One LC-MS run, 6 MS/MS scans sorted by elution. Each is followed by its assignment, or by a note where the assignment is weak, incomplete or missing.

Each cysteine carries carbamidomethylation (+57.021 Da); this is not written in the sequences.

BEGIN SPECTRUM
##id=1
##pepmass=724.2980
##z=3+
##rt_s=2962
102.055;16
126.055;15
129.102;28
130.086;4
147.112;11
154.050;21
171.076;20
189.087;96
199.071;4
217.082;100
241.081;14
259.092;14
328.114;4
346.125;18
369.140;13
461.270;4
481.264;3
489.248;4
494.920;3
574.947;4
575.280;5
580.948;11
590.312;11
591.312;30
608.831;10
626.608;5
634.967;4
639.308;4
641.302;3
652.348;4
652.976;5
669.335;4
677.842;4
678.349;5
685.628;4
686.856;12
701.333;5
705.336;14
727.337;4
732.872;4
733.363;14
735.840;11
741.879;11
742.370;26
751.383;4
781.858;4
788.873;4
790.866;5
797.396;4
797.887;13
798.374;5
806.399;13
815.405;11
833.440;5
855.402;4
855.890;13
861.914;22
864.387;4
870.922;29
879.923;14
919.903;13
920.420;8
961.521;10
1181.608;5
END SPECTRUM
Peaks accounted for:
147.112 y1 +K
461.270 y4 +TNV
590.312 y5 +E
705.336 y6 +D
833.440 y7 +K
961.521 y8 +K
481.264 y8^2+
701.333 y12^2+
217.082 b2 +SE
346.125 b3 +E
129.102 y1-H2O
130.086 y1-NH3
608.831 y11-H3PO4^2+
652.348 y12-H3PO4^2+
735.840 y13-H3PO4^2+
864.387 y15-H3PO4^2+
199.071 b2-H2O
328.114 b3-H2O
189.087 a2
102.055 E immonium
Putative peptide: SEEEQS(+79.97)SS(+79.97)SVKKDETNVK (low); or SEEEQS(+79.97)SSS(+79.97)VKKDETNVK (very low); or SEEEQS(+79.97)S(+79.97)SSVKKDETNVK (very low)
The fragments leave the site open.

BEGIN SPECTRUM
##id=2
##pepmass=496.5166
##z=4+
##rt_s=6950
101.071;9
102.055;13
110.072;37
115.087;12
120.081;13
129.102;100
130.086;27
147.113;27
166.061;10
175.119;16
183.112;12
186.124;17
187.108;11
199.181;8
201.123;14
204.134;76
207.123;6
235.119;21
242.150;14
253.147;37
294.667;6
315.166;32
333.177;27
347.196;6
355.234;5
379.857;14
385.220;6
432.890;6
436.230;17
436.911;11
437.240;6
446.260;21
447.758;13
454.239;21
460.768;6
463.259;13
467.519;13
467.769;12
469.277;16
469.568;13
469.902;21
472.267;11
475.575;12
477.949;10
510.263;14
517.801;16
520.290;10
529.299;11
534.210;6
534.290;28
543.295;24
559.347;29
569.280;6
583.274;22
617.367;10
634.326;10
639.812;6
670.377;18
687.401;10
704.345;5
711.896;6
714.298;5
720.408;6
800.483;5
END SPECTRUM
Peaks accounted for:
147.113 y1 +K
204.134 y2 +G
333.177 y3 +E
446.260 y4 +I
559.347 y5 +L
687.401 y6 +Q
800.483 y7 +L
469.277 y8^2+ +H
517.801 y9^2+ +P
617.367 y11^2+ +KA
477.949 y13^3+ +PT
385.220 b3 +EVR
432.890 b11^3+
475.575 b12^3+ +Q
129.102 y1-H2O
130.086 y1-NH3
186.124 y2-H2O
187.108 y2-NH3
315.166 y3-H2O
670.377 y6-NH3
460.768 y8-NH3^2+
454.239 b4-H3PO4
534.210 b4-H2O
543.295 b10-H3PO4^2+
583.274 b10-H2O^2+
639.812 b11-H2O^2+
704.345 b12-NH3^2+
720.408 b13-H3PO4^2+
102.055 a1
201.123 a2
207.123 internal PH-CO
235.119 internal PH
242.150 internal LQ
355.234 internal LQL
101.071 Q immonium
110.072 H immonium
Putative peptide: EVRS(+79.97)PTKAPHLQLIEGK (high)
Modifications: phosphorylation on S4 | Matched intensity: 66%

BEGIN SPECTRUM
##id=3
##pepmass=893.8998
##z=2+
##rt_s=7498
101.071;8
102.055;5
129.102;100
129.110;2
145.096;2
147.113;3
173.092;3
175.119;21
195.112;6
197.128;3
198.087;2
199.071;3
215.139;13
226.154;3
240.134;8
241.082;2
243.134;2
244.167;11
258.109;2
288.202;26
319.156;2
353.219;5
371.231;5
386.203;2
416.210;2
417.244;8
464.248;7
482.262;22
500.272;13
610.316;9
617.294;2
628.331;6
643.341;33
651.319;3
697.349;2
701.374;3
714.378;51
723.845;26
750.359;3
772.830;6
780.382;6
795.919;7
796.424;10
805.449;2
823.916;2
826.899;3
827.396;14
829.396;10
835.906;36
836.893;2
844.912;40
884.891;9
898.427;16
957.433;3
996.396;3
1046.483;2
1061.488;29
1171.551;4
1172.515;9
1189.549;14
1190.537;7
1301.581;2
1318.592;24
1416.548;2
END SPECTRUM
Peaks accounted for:
175.119 y1 +R
288.202 y2 +I
417.244 y3 +E
643.341 y5 +PE
714.378 y6 +A
829.396 y7 +D
996.396 y8 +S(+79.97)
772.830 y12^2+
243.134 b2 +EL
371.231 b3 +K
500.272 b4 +E
628.331 b5 +Q
697.349 y6-NH3
898.427 y8-H3PO4
1061.488 y9-H3PO4
1189.549 y10-H3PO4
1318.592 y11-H3PO4
723.845 y12-H3PO4^2+
780.382 y13-H3PO4^2+
353.219 b3-H2O
482.262 b4-H2O
610.316 b5-H2O
1046.483 b9-H3PO4
102.055 a1
215.139 a2
844.912 precursor-H3PO4^2+
884.891 precursor-H2O^2+
258.109 internal EQ
386.203 internal KEQ
101.071 Q immonium
Putative peptide: ELKEQYS(+79.97)DAPEEIR (high)
Modifications: phosphorylation on S7 | Matched intensity: 60%

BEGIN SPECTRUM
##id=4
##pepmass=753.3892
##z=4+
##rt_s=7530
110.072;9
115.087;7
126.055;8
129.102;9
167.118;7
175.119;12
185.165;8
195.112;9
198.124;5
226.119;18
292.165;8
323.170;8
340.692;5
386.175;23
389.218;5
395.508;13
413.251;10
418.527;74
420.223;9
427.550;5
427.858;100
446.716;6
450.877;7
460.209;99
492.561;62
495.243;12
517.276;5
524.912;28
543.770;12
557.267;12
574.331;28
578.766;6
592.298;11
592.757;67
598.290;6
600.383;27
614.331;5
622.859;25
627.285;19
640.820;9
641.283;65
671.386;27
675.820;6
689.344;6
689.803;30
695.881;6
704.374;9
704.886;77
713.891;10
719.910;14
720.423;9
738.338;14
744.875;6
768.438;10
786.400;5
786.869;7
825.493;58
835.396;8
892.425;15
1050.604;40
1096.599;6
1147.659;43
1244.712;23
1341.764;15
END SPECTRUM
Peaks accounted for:
175.119 y1 +R
600.383 y5
825.493 y7 +PQ
413.251 y7^2+
1050.604 y9 +PQ
1147.659 y10 +P
574.331 y10^2+
1244.712 y11 +P
622.859 y11^2+
1341.764 y12 +P
671.386 y12^2+
719.910 y13^2+ +P
768.438 y14^2+ +P
592.757 b10^2+
395.508 b10^3+
641.283 b11^2+ +P
427.858 b11^3+
460.209 b12^3+ +P
738.338 b13^2+ +P
492.561 b13^3+
786.869 b14^2+ +P
524.912 b14^3+
835.396 b15^2+ +P
557.267 b15^3+
892.425 b8-H3PO4
446.716 b8-H3PO4^2+
495.243 b9-H3PO4^2+
543.770 b10-H3PO4^2+
592.298 b11-H3PO4^2+
640.820 b12-H3PO4^2+
689.344 b13-H3PO4^2+
786.400 b15-H3PO4^2+
185.165 a2
167.118 internal PP-CO
195.112 internal PP
198.124 internal PQ-CO
226.119 internal PQ
292.165 internal PPP
323.170 internal PPQ
389.218 internal PPPP
420.223 internal PPPQ
517.276 internal PPPPQ
614.331 internal PPPPPQ
110.072 H immonium
Putative peptide: VISHDRDS(+79.97)PPPPPPPPPPPQPQPSLKR (medium); or VIS(+79.97)HDRDSPPPPPPPPPPPQPQPSLKR (very low)
The fragments leave the site open.

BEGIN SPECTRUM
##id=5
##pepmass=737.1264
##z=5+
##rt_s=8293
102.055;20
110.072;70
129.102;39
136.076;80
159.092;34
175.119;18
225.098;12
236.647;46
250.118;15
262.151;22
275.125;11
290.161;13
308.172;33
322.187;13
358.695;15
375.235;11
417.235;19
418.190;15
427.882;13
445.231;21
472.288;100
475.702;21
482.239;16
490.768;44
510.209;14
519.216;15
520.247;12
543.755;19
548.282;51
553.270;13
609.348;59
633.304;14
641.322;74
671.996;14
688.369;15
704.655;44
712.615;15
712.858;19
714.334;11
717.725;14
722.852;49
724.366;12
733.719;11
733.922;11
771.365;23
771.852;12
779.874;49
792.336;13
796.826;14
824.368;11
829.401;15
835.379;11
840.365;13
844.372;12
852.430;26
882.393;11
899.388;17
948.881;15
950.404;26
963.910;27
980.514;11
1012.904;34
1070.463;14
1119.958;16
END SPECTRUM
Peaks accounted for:
175.119 y1 +R
262.151 y2 +S
375.235 y3 +I
472.288 y4 +P
236.647 y4^2+
609.348 y5 +H
724.366 y6 +D
852.430 y7 +Q
490.768 y8^2+ +K
548.282 y9^2+ +D
641.322 y10^2+ +W
427.882 y10^3+
722.852 y11^2+ +Y
482.239 y11^3+
779.874 y12^2+ +N
520.247 y12^3+
829.401 y13^2+ +V
553.270 y13^3+
882.393 y21^3+
308.172 b3 +IGH
445.231 b4 +H
633.304 b6 +ST
835.379 b8 +SD
418.190 b8^2+
950.404 b9 +D
475.702 b9^2+
519.216 b10^2+ +S
1012.904 b18^2+
714.334 y11-NH3^2+
771.365 y12-NH3^2+
290.161 b3-H2O
510.209 b10-H2O^2+
792.336 b15-H3PO4^2+
899.388 b17-H3PO4^2+
963.910 b18-H3PO4^2+
1070.463 b20-H3PO4^2+
417.235 a4
733.719 precursor-NH3^5+
225.098 internal HS
275.125 internal HH
102.055 E immonium
110.072 H immonium
136.076 Y immonium
159.092 W immonium
733.922 precursor-NH3^5+ isotope
Putative peptide: IGHHSTSDDSSAYRS(+79.97)VDEVNYWDKQDHPISR (low); or IGHHSTSDDSS(+79.97)AYRSVDEVNYWDKQDHPISR (very low); or IGHHSTSDDS(+79.97)SAYRSVDEVNYWDKQDHPISR (very low)
The fragments leave the site open.

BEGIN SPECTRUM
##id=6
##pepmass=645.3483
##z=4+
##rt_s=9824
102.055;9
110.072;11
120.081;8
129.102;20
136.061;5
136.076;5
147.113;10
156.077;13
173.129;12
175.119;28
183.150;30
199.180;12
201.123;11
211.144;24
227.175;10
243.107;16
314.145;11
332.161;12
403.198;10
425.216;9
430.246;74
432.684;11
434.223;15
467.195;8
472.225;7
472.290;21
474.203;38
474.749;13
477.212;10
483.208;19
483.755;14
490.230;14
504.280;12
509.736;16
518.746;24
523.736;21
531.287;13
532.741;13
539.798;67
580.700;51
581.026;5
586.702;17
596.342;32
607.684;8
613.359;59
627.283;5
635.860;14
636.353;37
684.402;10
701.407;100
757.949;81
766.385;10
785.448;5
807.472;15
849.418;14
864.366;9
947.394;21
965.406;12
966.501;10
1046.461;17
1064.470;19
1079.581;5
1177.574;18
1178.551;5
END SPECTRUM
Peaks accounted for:
175.119 y1 +R
472.290 y4 +PLS
504.280 y9^2+
539.798 y10^2+ +A
596.342 y11^2+ +L
430.246 y12^3+ +P
701.407 y13^2+ +L
757.949 y14^2+ +L
211.144 b2 +LP
864.366 b8
432.684 b8^2+
965.406 b9 +T
483.208 b9^2+
1064.470 b10 +V
532.741 b10^2+
1177.574 b11 +L
531.287 y10-NH3^2+
635.860 y12-H2O^2+
636.353 y12-NH3^2+
766.385 b8-H3PO4
947.394 b9-H2O
434.223 b9-H3PO4^2+
474.203 b9-H2O^2+
966.501 b10-H3PO4
1046.461 b10-H2O
483.755 b10-H3PO4^2+
523.736 b10-H2O^2+
1079.581 b11-H3PO4
183.150 a2
173.129 internal TV-CO
199.180 internal LL-CO
201.123 internal TV
227.175 internal LL
243.107 internal QGG
314.145 internal AQGG
110.072 H immonium
Putative peptide: LPRGS(+79.97)TGDTVLLPLAQGGHRPLSR (medium); or LPRGST(+79.97)GDTVLLPLAQGGHRPLSR (very low)
The fragments leave the site open.

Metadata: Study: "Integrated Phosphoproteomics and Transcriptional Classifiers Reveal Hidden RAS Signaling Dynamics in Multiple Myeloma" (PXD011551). Sample species: Homo sapiens. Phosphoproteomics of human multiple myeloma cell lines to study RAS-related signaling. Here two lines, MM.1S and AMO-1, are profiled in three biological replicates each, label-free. Cells lysed in guanidine HCl, trypsin digested, desalted on C18, phosphopeptides enriched by Fe3+-IMAC; nanoLC 3.5 h gradient on C18, Q Exactive Plus, data-dependent HCD, label-free. Recorded for this sample: health: multiple myeloma; strain: AMO-1; extract: phosphopeptide enrichment (Fe3+-IMAC). The enzyme used for digestion was trypsin. How were the spectra acquired? On Q Exactive Plus, using HCD.